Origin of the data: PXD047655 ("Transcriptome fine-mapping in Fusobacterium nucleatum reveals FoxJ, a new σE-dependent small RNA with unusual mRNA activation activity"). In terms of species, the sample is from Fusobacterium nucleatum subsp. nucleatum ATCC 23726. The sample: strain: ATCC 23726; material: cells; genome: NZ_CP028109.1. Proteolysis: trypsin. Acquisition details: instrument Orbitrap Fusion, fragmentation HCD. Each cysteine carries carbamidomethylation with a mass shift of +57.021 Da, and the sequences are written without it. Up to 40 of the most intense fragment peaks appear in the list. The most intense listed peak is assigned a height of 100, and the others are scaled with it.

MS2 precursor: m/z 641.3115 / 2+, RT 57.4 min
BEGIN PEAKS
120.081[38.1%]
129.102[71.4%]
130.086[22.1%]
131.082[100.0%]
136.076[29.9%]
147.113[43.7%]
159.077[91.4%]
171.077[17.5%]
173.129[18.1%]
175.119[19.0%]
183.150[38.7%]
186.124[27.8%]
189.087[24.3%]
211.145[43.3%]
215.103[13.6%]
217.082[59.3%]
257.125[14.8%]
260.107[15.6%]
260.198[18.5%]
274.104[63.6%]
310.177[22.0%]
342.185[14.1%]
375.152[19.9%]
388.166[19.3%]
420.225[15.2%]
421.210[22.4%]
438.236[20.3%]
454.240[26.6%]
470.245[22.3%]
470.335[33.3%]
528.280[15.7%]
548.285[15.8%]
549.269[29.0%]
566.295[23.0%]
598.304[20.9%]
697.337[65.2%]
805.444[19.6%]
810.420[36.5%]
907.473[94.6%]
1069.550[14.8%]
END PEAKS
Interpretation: SADTPLMQQYK - 0.99
Elemental formula: C55H88N14O19S
Calculated mass: 1280.6071 Da
Precursor mass error: +1.1 ppm
Protein's organism: Fusobacterium nucleatum
Precursor neutral mass: 1280.608 Da
Order not fixed by the main ion series: S1-A2
Annotated peaks: 129.10 y1-18 | 130.09 y1-17 | 131.08 a2 | 136.08 immonium Y | 147.11 y1 | 159.08 b2 | 183.15 PL-28 internal | 189.09 DT-28 internal | 211.15 PL internal | 217.08 DT internal | 257.13 QQ internal | 260.11 MQ internal | 274.10 b3 | 310.18 y2 | 342.19 PLM internal | 375.15 b4 | 388.17 MQQ internal | 420.23 y3-18 | 421.21 y3-17 | 438.24 y3 | 454.24 y7^2 | 470.25 PLMQ internal | 548.29 y4-18 | 549.27 y4-17 | 566.30 y4 | 598.30 PLMQQ internal | 697.34 y5 | 810.42 y6 | 907.47 y7